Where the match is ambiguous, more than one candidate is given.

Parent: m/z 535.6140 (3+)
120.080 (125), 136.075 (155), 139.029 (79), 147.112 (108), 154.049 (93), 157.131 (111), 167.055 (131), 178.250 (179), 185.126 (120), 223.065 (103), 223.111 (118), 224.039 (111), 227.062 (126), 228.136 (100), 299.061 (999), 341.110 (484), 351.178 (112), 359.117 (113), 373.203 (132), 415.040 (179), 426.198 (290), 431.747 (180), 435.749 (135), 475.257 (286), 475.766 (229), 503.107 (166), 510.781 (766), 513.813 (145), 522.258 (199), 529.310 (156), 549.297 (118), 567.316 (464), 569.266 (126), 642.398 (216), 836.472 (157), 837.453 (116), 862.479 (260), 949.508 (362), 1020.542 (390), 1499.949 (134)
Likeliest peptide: EDNLIASGYLRPEK [more likely than not, 75%] / another sequence or form [less likely, 25%]
What each peak is: 136.08 immonium Y; 147.11 y1; 227.06 b2-H2O; 341.11 b3-H2O; 359.12 b3; 373.20 y3; 431.75 y7++; 475.26 y8++; 510.78 y9++; 529.31 y4; 567.32 y10++; 642.40 y5; 862.48 y7; 949.51 y8; 1020.54 y9

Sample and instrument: Conditions of this sample: organism: Saccharomyces cerevisiae. The digestion used trypsin. Frag. method: HCD.